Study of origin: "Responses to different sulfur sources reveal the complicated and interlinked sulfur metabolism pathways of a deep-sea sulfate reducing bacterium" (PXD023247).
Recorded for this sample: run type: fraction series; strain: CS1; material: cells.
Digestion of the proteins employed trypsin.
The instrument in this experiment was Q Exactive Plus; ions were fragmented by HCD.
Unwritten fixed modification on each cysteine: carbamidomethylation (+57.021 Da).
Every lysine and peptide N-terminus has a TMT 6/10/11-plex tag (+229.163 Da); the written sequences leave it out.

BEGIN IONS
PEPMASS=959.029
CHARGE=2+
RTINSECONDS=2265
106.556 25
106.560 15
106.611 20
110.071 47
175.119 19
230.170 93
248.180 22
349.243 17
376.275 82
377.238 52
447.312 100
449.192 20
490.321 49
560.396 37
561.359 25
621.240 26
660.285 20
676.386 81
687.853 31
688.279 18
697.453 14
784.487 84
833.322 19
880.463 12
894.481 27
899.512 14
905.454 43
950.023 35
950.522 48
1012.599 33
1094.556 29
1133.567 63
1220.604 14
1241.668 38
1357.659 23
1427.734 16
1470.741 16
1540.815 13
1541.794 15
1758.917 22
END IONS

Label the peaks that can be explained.
ion	m/z
y1	376.275
y2	447.312
y3	560.396
y4	697.453
y5	784.487
y6	899.512
y7	1012.599
y9	1241.668
y11	1427.734
y12	1540.815
b1	377.238
b2	490.321
b3	561.359
b4	676.386
b6	905.454
b8	1133.567
b9	1220.604
b10	1357.659
b11	1470.741
a1	349.243
parent-18(2+)	950.023
parent-17(2+)	950.522
H immonium	110.071
intact tag	230.170

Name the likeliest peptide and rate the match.
#1 FLADNDLDSHIAK (99%)

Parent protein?
PLP-dependent aminotransferase family protein (E8L03_04630, A0ABX6NES7), residues 283 to 295 (other genes whose proteins hold it: 1).

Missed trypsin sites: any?
No missed cleavages.

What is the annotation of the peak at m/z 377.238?
m/z 377.238 is assigned as b1, that is, the first residue (F), charge 1+.